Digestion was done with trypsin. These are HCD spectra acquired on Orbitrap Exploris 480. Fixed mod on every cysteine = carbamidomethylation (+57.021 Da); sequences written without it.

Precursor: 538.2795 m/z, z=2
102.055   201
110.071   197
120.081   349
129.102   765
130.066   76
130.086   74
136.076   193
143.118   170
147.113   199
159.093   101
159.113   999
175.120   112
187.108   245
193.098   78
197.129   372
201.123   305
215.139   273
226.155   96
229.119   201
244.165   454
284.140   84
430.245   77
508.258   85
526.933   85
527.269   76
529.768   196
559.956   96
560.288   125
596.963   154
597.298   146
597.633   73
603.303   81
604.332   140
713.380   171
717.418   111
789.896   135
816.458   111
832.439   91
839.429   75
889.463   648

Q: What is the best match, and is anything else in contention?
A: SVGDLSAADLK, 85%; alternatively SVQFPSWPK, 5%

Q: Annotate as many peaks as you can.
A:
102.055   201 ?
110.071   197 ?
120.081   349 ?
129.102   765 y1-H2O
130.066   76 ?
130.086   74 y1-NH3
136.076   193 ?
143.118   170 ?
147.113   199 y1
159.093   101 ?
159.113   999 a2
175.120   112 ?
187.108   245 b2
193.098   78 ?
197.129   372 ?
201.123   305 ?
215.139   273 ?
226.155   96 ?
229.119   201 ?
244.165   454 ?
284.140   84 ?
430.245   77 ?
508.258   85 ?
526.933   85 ?
527.269   76 ?
529.768   196 parent-NH3++
559.956   96 ?
560.288   125 ?
596.963   154 ?
597.298   146 ?
597.633   73 ?
603.303   81 ?
604.332   140 y6
713.380   171 ?
717.418   111 y7
789.896   135 ?
816.458   111 ?
832.439   91 y8
839.429   75 ?
889.463   648 y9

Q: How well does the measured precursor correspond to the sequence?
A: Theory gives m/z 538.2851; the error is then -10.5 ppm.

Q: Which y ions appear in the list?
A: y1, y6, y7, y8 and y9.

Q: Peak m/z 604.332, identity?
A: m/z 604.332 = y6; the last 6 residues (SAADLK), charge 1+.

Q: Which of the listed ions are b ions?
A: b2.